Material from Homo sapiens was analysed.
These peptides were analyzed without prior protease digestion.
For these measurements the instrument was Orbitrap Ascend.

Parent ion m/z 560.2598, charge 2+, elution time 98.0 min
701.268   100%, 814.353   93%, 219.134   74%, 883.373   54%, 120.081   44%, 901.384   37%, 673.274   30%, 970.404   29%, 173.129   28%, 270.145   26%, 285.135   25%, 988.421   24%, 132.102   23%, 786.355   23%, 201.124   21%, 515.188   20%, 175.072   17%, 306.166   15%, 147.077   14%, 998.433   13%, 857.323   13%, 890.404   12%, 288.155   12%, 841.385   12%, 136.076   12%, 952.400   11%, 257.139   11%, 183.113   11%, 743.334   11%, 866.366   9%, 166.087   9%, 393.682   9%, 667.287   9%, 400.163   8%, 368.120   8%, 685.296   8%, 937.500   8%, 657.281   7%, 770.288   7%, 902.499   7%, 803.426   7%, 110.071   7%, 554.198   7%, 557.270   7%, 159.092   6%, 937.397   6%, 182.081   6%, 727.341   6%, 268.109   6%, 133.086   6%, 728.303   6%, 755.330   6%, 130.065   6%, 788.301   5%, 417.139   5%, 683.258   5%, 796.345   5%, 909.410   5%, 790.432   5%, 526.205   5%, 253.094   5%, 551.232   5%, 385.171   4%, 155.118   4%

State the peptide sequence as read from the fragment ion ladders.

The precursor ion (m/z 560.2598, charge 2+) has a neutral mass of 1118.505 Da.

y ions, from the C-terminus, starting at water plus a proton (19.018):
y1 132.102: +113.084 = L/I
y2 219.134: +87.032 = S
y3 306.166: +87.032 = S
Between the last y ion and the whole peptide (MH+): 813.35 = a stretch of undetermined residues

b ladder as read from the N-terminus, with a proton (1.007) as the base:
b2 285.135: +284.128 = tentatively F + H, order unknown
b3 400.163: +115.028 = D
b4 515.188: +115.025 = D
b5 701.268: +186.080 = W
b6 814.353: +113.085 = L/I
b7 901.384: +87.031 = S
b8 988.421: +87.037 = S
Beyond the last b ion, up to the whole peptide (MH+, less water): 113.08 = L/I

That gives [284.128 Da]DDWLSSL; these steps do not settle the rest. Leu and Ile weigh the same, so both are written L.

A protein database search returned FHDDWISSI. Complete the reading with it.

284.128 Da is FH, whose residues add up to 284.127.
Its calculated mass is 1118.503 Da, and the precursor gives 1118.505.

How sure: 99%
Fragment annotation: 132.102 y1, 219.134 y2, 306.166 y3, 285.135 b2, 400.163 b3, 515.188 b4, 701.268 b5, 814.353 b6, 901.384 b7, 988.421 b8, 201.124 y2-H2O, 288.155 y3-H2O, 683.258 b5-H2O, 796.345 b6-H2O, 883.373 b7-H2O, 970.404 b8-H2O, 257.139 a2, 673.274 a5, 786.355 a6, 147.077 SS-CO internal, 175.072 SS internal, 253.094 HD internal, 368.120 HDD internal, 417.139 DDW internal, 554.198 HDDW internal, 110.071 Imm-H, 120.081 Imm-F, 159.092 Imm-W